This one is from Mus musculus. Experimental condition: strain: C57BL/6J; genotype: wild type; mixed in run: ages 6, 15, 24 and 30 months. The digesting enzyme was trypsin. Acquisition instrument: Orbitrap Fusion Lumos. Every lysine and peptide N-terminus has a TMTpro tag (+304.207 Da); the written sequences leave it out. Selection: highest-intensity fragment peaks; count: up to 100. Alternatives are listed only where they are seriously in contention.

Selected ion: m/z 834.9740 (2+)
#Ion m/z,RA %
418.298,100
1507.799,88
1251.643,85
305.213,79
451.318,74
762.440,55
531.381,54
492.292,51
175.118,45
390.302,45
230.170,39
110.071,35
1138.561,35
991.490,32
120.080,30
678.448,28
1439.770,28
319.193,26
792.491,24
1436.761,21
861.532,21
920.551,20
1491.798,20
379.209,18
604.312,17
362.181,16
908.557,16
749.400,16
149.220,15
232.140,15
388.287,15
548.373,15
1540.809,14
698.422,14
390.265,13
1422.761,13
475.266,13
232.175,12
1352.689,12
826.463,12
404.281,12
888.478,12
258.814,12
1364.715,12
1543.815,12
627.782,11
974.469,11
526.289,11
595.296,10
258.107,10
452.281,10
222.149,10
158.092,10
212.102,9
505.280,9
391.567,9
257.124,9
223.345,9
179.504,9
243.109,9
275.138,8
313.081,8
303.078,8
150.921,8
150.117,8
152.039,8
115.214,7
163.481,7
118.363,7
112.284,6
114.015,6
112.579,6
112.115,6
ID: ILFNQQELFGR [99%]
Chemical formula: C71[13C]7H122N18[15N]2O20
Monoisotopic mass: 1667.9320 Da
Error: +0.9 ppm
Share of listed intensity explained: 50%
Backbone bonds with an ion: 9 of 10
Protein match: Inhibitor of carbonic anhydrase (Inhca, Q9DBD0)
Residues: 622-632
Residues whose order the peaks leave open: Q6-E7
Peak annotations: 120.080 [immonium F]; 158.092 [y1-NH3]; 175.118 [y1]; 232.140 [y2]; 243.109 [int NQ]; 257.124 [int QQ]; 258.107 [int QE]; 305.213 [tag ion]; 362.181 [y3-NH3]; 379.209 [y3]; 390.302 [a1]; 418.298 [b1]; 475.266 [y4-NH3]; 492.292 [y4]; 531.381 [b2]; 604.312 [y5-NH3]; 678.448 [b3]; 749.400 [y6]; 792.491 [b4]; 826.463 [prec-NH3++]; 920.551 [b5]; 974.469 [y8-NH3]; 991.490 [y8]; 1138.561 [y9]; 1251.643 [y10]